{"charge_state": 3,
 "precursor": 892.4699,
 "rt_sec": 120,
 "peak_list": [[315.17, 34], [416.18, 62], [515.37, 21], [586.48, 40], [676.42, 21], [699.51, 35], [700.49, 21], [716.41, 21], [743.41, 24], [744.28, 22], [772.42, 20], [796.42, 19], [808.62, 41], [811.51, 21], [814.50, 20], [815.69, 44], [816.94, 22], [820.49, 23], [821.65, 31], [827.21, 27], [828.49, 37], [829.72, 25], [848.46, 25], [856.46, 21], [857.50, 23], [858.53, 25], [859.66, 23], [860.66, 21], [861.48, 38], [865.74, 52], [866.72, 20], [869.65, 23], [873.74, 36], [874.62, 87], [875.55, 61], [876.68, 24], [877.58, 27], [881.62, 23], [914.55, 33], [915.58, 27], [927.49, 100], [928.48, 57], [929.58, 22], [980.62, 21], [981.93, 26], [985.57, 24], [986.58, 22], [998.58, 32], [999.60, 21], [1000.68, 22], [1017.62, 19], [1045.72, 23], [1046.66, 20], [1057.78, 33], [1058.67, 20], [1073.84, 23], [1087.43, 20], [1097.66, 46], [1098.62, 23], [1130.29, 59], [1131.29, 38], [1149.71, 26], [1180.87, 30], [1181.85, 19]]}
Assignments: y3 = 315.17 | y4 = 416.18 | y6 = 586.48 | y7 = 699.51 | y8 = 828.49 | y9 = 915.58 | y10 = 986.58 | y11 = 1149.71 | y13^2+ = 676.42 | y23^2+ = 1180.87 | b7 = 743.41 | b8 = 814.50 | b9 = 927.49 | b10 = 998.58 | b11 = 1097.66 | b20^2+ = 1045.72 | y8-17 = 811.51 | b8-18 = 796.42 | b9 13C = 928.48 | b10 13C = 999.60 | b11 13C = 1098.62
Top hit: SLDDAQIALAVINTTYASQ(deam)IGLTPAK
Estimated confidence: 0.80
Runners-up: SLDDAQIALAVIN(deam)TTYASQIGLTPAK, probability 0.10
Localization is not certain.
Observed mass: 2674.388 Da

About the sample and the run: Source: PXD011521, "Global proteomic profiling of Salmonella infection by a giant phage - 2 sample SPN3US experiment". Digestion of the proteins employed trypsin. MS/MS acquired on LTQ Orbitrap Velos. Low-resolution MS/MS; allow 0.5 m/z on fragment masses.